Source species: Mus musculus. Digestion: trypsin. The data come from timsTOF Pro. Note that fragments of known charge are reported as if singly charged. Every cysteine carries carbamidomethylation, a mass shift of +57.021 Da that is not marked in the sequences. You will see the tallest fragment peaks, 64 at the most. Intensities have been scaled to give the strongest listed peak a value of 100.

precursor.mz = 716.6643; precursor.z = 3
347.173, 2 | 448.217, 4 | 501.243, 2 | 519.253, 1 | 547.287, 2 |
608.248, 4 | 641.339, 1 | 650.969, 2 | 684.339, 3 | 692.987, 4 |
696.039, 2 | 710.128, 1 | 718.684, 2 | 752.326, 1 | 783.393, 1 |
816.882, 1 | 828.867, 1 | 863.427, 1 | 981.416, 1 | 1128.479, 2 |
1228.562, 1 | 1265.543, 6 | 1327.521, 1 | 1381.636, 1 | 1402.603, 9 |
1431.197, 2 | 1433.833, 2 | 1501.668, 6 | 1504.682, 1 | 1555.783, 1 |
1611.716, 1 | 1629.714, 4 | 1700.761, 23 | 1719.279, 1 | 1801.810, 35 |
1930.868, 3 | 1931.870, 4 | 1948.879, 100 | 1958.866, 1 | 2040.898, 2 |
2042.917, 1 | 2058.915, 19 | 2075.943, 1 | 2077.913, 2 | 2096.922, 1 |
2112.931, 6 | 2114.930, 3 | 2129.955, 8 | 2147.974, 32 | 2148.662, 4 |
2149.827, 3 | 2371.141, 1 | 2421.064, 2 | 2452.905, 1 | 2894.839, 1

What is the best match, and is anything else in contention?
* AQFTAQVHHFMELCWDK, confident

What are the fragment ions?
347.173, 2 [b3] | 448.217, 4 [b4] | 501.243, 2 [b5-H2O] | 519.253, 1 [b5] | 547.287, 2 [?] |
608.248, 4 [y4] | 641.339, 1 [?] | 650.969, 2 [?] | 684.339, 3 [?] | 692.987, 4 [y16+++] |
696.039, 2 [?] | 710.128, 1 [?] | 718.684, 2 [?] | 752.326, 1 [?] | 783.393, 1 [?] |
816.882, 1 [?] | 828.867, 1 [?] | 863.427, 1 [?] | 981.416, 1 [y7] | 1128.479, 2 [y8] |
1228.562, 1 [?] | 1265.543, 6 [y9] | 1327.521, 1 [?] | 1381.636, 1 [?] | 1402.603, 9 [y10] |
1431.197, 2 [?] | 1433.833, 2 [?] | 1501.668, 6 [y11] | 1504.682, 1 [?] | 1555.783, 1 [?] |
1611.716, 1 [y12-H2O] | 1629.714, 4 [y12] | 1700.761, 23 [b14] | 1719.279, 1 [?] | 1801.810, 35 [y14] |
1930.868, 3 [y15-H2O] | 1931.870, 4 [y15-NH3] | 1948.879, 100 [y15] | 1958.866, 1 [?] | 2040.898, 2 [?] |
2042.917, 1 [?] | 2058.915, 19 [y16-H2O] | 2075.943, 1 [?] | 2077.913, 2 [?] | 2096.922, 1 [?] |
2112.931, 6 [?] | 2114.930, 3 [?] | 2129.955, 8 [?] | 2147.974, 32 [precursor] | 2148.662, 4 [?] |
2149.827, 3 [?] | 2371.141, 1 [?] | 2421.064, 2 [?] | 2452.905, 1 [?] | 2894.839, 1 [?]